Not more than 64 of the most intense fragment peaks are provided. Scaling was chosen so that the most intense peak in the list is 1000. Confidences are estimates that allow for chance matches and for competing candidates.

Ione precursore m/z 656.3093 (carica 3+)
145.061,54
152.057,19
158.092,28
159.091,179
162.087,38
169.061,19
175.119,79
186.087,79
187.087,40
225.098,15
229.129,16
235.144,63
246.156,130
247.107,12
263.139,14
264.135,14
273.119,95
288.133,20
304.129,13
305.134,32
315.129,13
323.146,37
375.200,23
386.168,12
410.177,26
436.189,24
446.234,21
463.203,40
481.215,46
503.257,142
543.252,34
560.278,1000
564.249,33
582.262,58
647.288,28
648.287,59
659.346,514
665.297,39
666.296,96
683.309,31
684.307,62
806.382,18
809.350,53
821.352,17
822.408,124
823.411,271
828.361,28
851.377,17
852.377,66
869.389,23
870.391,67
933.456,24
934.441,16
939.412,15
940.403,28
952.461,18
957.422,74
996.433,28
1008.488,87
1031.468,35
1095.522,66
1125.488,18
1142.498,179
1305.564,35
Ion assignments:
- 175.12: y1
- 225.10: b2
- 870.39: b7
- 957.42: b8
- 158.09: y1-NH3
- 822.41: y6-NH3
- 481.22: b4-H2O
- 305.13: b5-H2O(2+)
- 852.38: b7-H2O
- 939.41: b8-H2O
- 940.40: b8-NH3
- 996.43: b9-H2O
- 159.09: W immonium
Candidate peptides:
1. SHHHQKDSGGGNVWHQR (0.90)
Molecular formula: C82H119N33O25
Calculated mass: 1965.9055 Da
Precursor error: +0.3 ppm
Cleavages seen: 4 of 16
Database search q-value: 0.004
Source protein: Ankyrin repeat and KH domain-containing protein mask-1 (mask-1, Q21920)
Neutral mass: 1965.906 Da
Order not shown by the fragments: S1-H2, H3-D7, G9-Q16

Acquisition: The sample was obtained from Caenorhabditis elegans. Protein cleavage by trypsin. Instrument used: Q Exactive. Note that fragments of known charge are reported as if singly charged.